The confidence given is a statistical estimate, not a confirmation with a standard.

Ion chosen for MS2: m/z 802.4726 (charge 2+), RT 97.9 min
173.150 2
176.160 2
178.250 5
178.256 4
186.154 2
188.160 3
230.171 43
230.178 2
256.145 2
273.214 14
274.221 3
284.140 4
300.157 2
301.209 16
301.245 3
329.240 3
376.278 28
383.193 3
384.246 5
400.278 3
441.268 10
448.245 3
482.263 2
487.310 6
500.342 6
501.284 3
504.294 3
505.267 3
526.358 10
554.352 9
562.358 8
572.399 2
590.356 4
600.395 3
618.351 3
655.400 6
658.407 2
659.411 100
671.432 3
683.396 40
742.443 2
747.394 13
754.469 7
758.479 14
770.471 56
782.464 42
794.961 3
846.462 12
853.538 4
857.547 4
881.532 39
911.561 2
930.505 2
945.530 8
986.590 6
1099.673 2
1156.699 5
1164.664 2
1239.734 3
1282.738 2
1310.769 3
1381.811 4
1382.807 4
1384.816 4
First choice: [TMT6plex]-AM[Oxidation]GIEVVPWK[TMT6plex] (near certain, 99%)
Modified residues: a TMT 6/10/11-plex tag on the N-terminus, oxidation on M2 and a TMT 6/10/11-plex tag on K10
Formula: C69[13C]8H124N14[15N]2O18S
Theoretical neutral mass: 1602.9209 Da
Intensity explained: 80%
Backbone bonds with an ion: 9 of 9
Precursor neutral mass: 1602.931 Da
Order taken from the database: none
What each peak is:
m/z 376.278: y1 +K[TMT6plex]
m/z 562.358: y2 +W
m/z 659.411: y3 +P
m/z 758.479: y4 +V
m/z 857.547: y5 +V
m/z 986.590: y6 +E
m/z 1099.673: y7 +I
m/z 1156.699: y8 +G
m/z 301.209: b1 +[TMT6plex]-A
m/z 448.245: b2 +M[Oxidation]
m/z 505.267: b3 +G
m/z 618.351: b4 +I
m/z 747.394: b5 +E
m/z 846.462: b6 +V
m/z 945.530: b7 +V
m/z 1239.734: y9-CH4SO
m/z 384.246: b2-CH4SO
m/z 441.268: b3-CH4SO
m/z 554.352: b4-CH4SO
m/z 683.396: b5-CH4SO
m/z 782.464: b6-CH4SO
m/z 881.532: b7-CH4SO
m/z 1164.664: b9-CH4SO
m/z 273.214: a1
m/z 590.356: a4
m/z 770.471: precursor-CH4SO 2+
m/z 300.157: int(GIE)
m/z 230.171: intact tag

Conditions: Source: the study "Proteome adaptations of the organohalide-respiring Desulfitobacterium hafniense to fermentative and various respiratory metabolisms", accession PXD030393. The biological source of the sample is Desulfitobacterium hafniense DCB-2. The sample: strain: DCB-2; material: cells; extract: OFF-Gel peptide fraction; fraction: 06. The sample was digested using trypsin. Acquisition: HCD on Orbitrap Fusion Lumos.